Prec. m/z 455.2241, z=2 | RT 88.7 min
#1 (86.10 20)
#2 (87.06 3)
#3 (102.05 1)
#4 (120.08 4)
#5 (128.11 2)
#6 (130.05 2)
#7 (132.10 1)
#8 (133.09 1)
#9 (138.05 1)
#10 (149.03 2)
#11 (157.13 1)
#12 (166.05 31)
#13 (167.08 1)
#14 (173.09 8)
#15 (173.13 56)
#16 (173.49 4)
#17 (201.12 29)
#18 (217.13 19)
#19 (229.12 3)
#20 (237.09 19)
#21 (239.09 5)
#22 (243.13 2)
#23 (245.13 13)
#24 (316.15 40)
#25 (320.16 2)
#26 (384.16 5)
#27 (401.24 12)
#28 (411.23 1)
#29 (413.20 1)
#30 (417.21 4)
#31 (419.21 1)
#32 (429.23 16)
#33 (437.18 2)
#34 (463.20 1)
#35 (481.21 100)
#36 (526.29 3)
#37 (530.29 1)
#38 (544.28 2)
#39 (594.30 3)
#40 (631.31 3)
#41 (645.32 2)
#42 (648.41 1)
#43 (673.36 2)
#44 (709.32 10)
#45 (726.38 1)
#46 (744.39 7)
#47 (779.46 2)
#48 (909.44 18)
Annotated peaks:
481.21,y(4)
173.13,a(2)
316.15,b(3)
166.05,y(1)
201.12,b(2)
86.10,immonium L/I
237.09,y(2)
217.13,internal PF-CO
909.44,prec
429.23,b(4)
245.13,internal PF
401.24,a(4)
709.32,y(6)
173.09,y(2)-CH4SO
744.39,b(7)
384.16,y(3)
417.21,y(4)-CH4SO
120.08,immonium F
594.30,y(5)
229.12,internal LD
526.29,b(5)
645.32,y(6)-CH4SO
673.36,b(6)
320.16,y(3)-CH4SO
726.38,b(7)-H2O
411.23,b(4)-H2O
463.20,y(4)-H2O
102.05,y(1)-CH4SO
530.29,y(5)-CH4SO
First choice: SLDIPFAM[+15.9949]
Estimated confidence: 0.99
Molecular formula: C41H64N8O13S
Share of listed intensity explained: 92%
Cleavages seen: 6 of 7
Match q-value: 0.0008
Neutral mass: 908.434 Da
Order not fixed by the main ion series: S1-L2

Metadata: This sample is of Homo sapiens origin. Conditions of this sample: run type: fraction series; strain: SK-N-MC expressing HLA-A*02:01; material: cells; health: Ewing sarcoma; treatment: untreated; extract: HLA class I peptides (bb7.2 immunoprecipitation); fraction: 6. No protease digestion was performed before the peptides were measured. Instrument = Orbitrap Fusion.